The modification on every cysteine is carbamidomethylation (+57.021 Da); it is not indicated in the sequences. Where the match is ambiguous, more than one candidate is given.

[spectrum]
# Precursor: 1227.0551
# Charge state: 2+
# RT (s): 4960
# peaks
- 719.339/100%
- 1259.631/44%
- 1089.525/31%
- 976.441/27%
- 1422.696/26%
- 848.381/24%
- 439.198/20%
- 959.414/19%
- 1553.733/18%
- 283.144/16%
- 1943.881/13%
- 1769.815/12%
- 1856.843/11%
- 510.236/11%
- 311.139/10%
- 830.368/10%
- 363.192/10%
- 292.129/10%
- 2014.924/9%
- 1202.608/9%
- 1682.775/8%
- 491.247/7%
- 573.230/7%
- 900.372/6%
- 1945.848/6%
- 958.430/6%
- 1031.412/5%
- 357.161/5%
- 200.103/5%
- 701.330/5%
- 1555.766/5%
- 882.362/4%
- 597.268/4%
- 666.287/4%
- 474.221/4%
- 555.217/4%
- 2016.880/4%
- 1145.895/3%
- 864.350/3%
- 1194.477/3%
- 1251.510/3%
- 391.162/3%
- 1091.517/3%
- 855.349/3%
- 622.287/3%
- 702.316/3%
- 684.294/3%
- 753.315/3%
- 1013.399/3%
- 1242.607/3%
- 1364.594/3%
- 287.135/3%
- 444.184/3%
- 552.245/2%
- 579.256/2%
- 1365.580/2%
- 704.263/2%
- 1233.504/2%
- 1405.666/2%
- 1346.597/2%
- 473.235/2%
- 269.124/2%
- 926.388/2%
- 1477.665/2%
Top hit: FYQASSSEMYGLIQEPMQSEK
Conf.: secure, 99%
Calculated mass: 2452.0927 Da; Error: +1.2 ppm; Cleavages seen: 16 of 20
Identified fragments:
- 491.247: y4
- 622.287: y5 +M
- 719.339: y6 +P
- 848.381: y7 +E
- 976.441: y8 +Q
- 1089.525: y9 +I
- 1202.608: y10 +L
- 1259.631: y11 +G
- 1422.696: y12 +Y
- 1553.733: y13 +M
- 1682.775: y14 +E
- 1769.815: y15 +S
- 1856.843: y16 +S
- 1943.881: y17 +S
- 2014.924: y18 +A
- 311.139: b2 +FY
- 439.198: b3 +Q
- 510.236: b4 +A
- 597.268: b5 +S
- 684.294: b6 +S
- 900.372: b8 +SE
- 1031.412: b9 +M
- 1194.477: b10 +Y
- 1251.510: b11 +G
- 1364.594: b12 +L
- 1477.665: b13 +I
- 473.235: y4-H2O
- 474.221: y4-NH3
- 701.330: y6-H2O
- 702.316: y6-NH3
- 830.368: y7-H2O
- 958.430: y8-H2O
- 959.414: y8-NH3
- 1242.607: y11-NH3
- 1405.666: y12-NH3
- 579.256: b5-H2O
- 666.287: b6-H2O
- 753.315: b7-H2O
- 882.362: b8-H2O
- 1013.399: b9-H2O
- 1945.848: b17-NH3
- 283.144: a2
- 200.103: int(QA)
- 269.124: int(QAS-H2O)
- 287.135: int(QAS)
- 292.129: int(YQ)
- 357.161: int(PMQ)
- 573.230: int(PMQSE)

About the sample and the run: The biological source of the sample is Methylocystis hydrogenophila. Conditions of this sample: strain: SC2; material: cells. For digestion, trypsin was used. For these measurements the instrument was Q Exactive.